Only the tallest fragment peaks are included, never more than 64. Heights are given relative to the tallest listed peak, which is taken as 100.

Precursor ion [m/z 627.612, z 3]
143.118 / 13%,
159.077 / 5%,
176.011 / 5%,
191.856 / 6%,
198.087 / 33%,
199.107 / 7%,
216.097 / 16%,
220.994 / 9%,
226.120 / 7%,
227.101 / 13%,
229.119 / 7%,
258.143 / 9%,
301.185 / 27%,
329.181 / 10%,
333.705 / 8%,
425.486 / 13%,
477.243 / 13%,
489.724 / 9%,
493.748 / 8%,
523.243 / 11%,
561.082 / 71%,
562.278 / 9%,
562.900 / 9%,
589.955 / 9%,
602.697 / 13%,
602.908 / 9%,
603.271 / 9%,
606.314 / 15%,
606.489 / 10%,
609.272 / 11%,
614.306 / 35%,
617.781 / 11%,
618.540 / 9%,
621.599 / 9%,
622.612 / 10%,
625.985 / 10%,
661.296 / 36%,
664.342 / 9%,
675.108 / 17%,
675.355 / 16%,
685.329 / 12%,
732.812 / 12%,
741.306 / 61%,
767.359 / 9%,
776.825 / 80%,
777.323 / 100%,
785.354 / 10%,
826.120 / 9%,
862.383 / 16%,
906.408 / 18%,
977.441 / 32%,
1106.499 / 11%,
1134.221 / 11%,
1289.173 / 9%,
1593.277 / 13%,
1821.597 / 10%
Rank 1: ASGLAC[Carbamidomethyl]SQEAEYHSQSR
Probability correct: 0.99
Elemental formula: C75H117N25O30S; Calculated mass: 1879.8119 Da; Bond coverage: 11 of 16; Observed mass: 1879.814 Da; Residues the ladder does not order: A1-S2, E11-Y12, S14-R17
What each peak is: {"y4": 477.243, "y5": 614.306, "y7": 906.408, "y8": 977.441, "y9": 1106.499, "y10++": 617.781, "y11++": 661.296, "y12++": 741.306, "y13++": 776.825, "b2": 159.077, "b3": 216.097, "b4": 329.181, "y10-NH3++": 609.272, "b3-H2O": 198.087, "a4": 301.185, "p-H2O+++": 621.599, "SGL internal": 258.143, "y13++ M+1": 777.323}

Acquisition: Sample: Homo sapiens. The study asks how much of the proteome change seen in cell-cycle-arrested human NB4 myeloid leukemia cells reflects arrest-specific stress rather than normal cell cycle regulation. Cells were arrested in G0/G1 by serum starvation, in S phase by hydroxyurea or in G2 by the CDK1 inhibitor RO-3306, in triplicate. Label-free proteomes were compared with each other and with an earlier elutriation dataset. The sample: strain: NB4; material: cells; medium: RPMI-1640; method: label-free nanoLC-MS/MS, Q Exactive, Top10 HCD. Digest: trypsin. For these spectra the fragmentation method was HCD.